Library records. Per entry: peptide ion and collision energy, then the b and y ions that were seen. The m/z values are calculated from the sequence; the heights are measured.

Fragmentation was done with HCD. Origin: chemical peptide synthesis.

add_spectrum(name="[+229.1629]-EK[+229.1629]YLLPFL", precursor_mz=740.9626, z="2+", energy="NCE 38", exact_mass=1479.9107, mz=[279.170, 359.213, 376.223, 489.307, 496.813, 553.355, 601.881, 602.391, 675.415, 716.471, 879.534, 992.618, 1105.702], int=[15.00, 4.00, 22.00, 2.00, 100.00, 85.99, 8.00, 4.00, 8.00, 6.00, 16.00, 26.00, 18.99], annotation=["y2+", "b1+", "y3+", "y4+", "b4++", "b5++", "b6++", "y5+", "b7++", "b2+", "b3+", "b4+", "b5+"])

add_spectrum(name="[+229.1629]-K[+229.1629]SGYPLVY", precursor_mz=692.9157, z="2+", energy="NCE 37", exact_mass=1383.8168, mz=[182.081, 281.150, 447.776, 491.286, 496.302, 552.845, 587.428, 602.379, 674.460, 731.482, 894.545, 1104.682], int=[4.00, 5.00, 100.00, 2.00, 30.00, 66.02, 3.00, 11.00, 1.00, 4.00, 12.00, 4.00], annotation=["y1+", "y2+", "b4++", "y4+", "b5++", "b6++", "b1+", "b7++", "b2+", "b3+", "b4+", "b6+"])

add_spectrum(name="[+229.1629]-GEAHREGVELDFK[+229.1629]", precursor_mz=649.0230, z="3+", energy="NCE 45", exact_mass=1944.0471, mz=[287.192, 312.669, 376.276, 390.719, 416.234, 455.241, 483.751, 487.271, 523.344, 533.286, 597.807, 624.330, 638.371, 654.349, 711.862, 765.417, 880.498, 909.474, 966.495, 979.566, 1165.630, 1194.606, 1422.718], int=[20.00, 18.99, 60.01, 10.00, 81.98, 7.00, 8.00, 87.99, 100.00, 5.00, 18.01, 50.98, 25.00, 7.00, 29.00, 5.00, 17.00, 5.00, 4.00, 4.00, 5.00, 17.00, 8.00], annotation=["b1+", "b4++", "y1+", "b5++", "b2+", "b6++", "b7++", "b3+", "y2+", "b8++", "b9++", "b4+", "y3+", "b10++", "b11++", "y11++", "y5+", "b6+", "b7+", "y6+", "y8+", "b9+", "b11+"])

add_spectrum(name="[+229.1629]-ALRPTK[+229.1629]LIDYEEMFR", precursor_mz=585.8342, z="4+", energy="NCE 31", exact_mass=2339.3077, mz=[175.119, 285.700, 489.653, 587.022, 630.036, 673.716, 874.376], int=[20.00, 10.00, 100.00, 20.00, 30.00, 10.00, 20.00], annotation=["y1+", "b3++", "b9+++", "b11+++", "b12+++", "b13+++", "y6+"])

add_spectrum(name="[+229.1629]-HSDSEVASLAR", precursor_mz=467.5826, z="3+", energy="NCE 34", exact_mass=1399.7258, mz=[175.119, 184.118, 227.634, 246.156, 285.148, 328.664, 359.240, 367.229, 393.185, 442.719, 446.272, 454.261, 517.309, 569.288, 616.378, 656.320, 745.420, 785.363, 832.452, 884.431], int=[15.00, 5.00, 4.00, 7.00, 36.01, 31.01, 9.00, 18.01, 39.99, 6.00, 48.00, 7.00, 100.00, 29.00, 42.99, 17.00, 4.00, 42.99, 4.00, 2.00], annotation=["y1+", "b1++", "b2++", "y2+", "b3++", "b4++", "y3+", "b1+", "b5++", "b6++", "y4+", "b2+", "y5+", "b3+", "y6+", "b4+", "y7+", "b5+", "y8+", "b6+"])

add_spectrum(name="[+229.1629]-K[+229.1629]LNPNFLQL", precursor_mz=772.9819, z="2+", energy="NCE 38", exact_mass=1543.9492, mz=[132.102, 260.160, 373.245, 456.308, 513.329, 586.863, 643.405, 700.512, 707.435, 731.409, 814.555, 1025.651, 1172.719, 1285.803], int=[2.00, 5.00, 1.00, 6.00, 100.00, 79.00, 28.00, 5.00, 11.00, 1.00, 21.00, 9.00, 6.00, 3.00], annotation=["y1+", "y2+", "y3+", "b4++", "b5++", "b6++", "b7++", "b2+", "b8++", "y6+", "b3+", "b5+", "b6+", "b7+"])

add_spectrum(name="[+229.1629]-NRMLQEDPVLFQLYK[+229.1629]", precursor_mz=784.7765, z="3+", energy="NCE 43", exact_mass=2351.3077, mz=[250.661, 316.181, 344.213, 372.723, 376.276, 436.752, 500.314, 501.274, 539.339, 558.787, 607.313, 631.355, 652.423, 656.848, 713.390, 744.439, 780.482, 872.497, 927.550, 1001.540, 1040.634, 1116.567], int=[5.00, 2.00, 2.00, 2.00, 47.00, 11.00, 4.00, 13.00, 37.99, 100.00, 33.01, 2.00, 20.00, 15.00, 4.00, 3.00, 8.00, 2.00, 7.00, 4.00, 3.00, 20.00], annotation=["b2++", "b3++", "b1+", "b4++", "y1+", "b5++", "b2+", "b6++", "y2+", "b7++", "b8++", "b3+", "y3+", "b9++", "b10++", "b4+", "y4+", "b5+", "y5+", "b6+", "y6+", "b7+"])

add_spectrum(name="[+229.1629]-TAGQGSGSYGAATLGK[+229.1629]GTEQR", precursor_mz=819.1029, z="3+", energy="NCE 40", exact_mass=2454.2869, mz=[175.119, 303.178, 331.218, 402.255, 432.220, 459.276, 474.277, 502.788, 533.268, 559.330, 587.335, 590.289, 609.854, 644.357, 645.372, 680.891, 709.402, 731.389, 788.410, 790.933, 834.449, 862.960, 875.442, 906.476, 933.510, 934.987, 947.547, 962.020, 1004.569, 1027.527, 1038.505, 1063.045, 1077.066, 1095.527, 1117.653, 1141.095, 1166.564, 1218.700, 1237.601, 1289.737, 1338.649, 1360.775, 1417.796, 1451.733, 1580.859, 1811.945], int=[65.14, 100.00, 58.15, 41.87, 6.98, 37.21, 4.65, 11.63, 6.98, 39.53, 53.47, 34.89, 13.95, 39.53, 23.25, 9.30, 16.28, 32.57, 37.21, 11.63, 6.98, 13.95, 65.14, 9.30, 9.30, 25.59, 6.98, 4.65, 55.81, 20.94, 16.28, 32.57, 16.28, 32.57, 30.22, 37.21, 25.59, 32.57, 16.28, 32.57, 9.30, 9.30, 30.22, 4.65, 6.98, 4.65], annotation=["y1+", "y2+", "b1+", "b2+", "y3+", "b3+", "y6++", "y7++", "y4+", "y8++", "b4+", "y5+", "y9++", "b5+", "y10++", "y11++", "y12++", "b6+", "b7+", "y13++", "y14++", "y15++", "b8+", "y16++", "b16++", "y17++", "y6+", "b17++", "y7+", "y19++", "b9+", "y20++", "b19++", "b10+", "y8+", "b20++", "b11+", "y9+", "b12+", "y10+", "b13+", "y11+", "y12+", "b14+", "y13+", "y16+"])

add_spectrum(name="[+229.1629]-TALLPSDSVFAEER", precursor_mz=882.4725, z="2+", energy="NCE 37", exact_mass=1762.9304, mz=[175.119, 304.162, 331.218, 402.255, 433.204, 504.241, 515.339, 628.423, 651.310, 750.378, 812.508, 837.410, 927.535, 952.437, 1014.567, 1039.469, 1113.635, 1136.522, 1249.606, 1260.704, 1362.690, 1433.727, 1589.826], int=[40.99, 37.99, 36.01, 77.98, 3.00, 6.00, 100.00, 58.98, 5.00, 3.00, 1.00, 43.99, 8.00, 3.00, 6.00, 3.00, 4.00, 42.99, 11.00, 1.00, 6.00, 7.00, 2.00], annotation=["y1+", "y2+", "b1+", "b2+", "y3+", "y4+", "b3+", "b4+", "y5+", "y6+", "b6+", "y7+", "b7+", "y8+", "b8+", "y9+", "b9+", "y10+", "y11+", "b10+", "y12+", "y13+", "b13+"])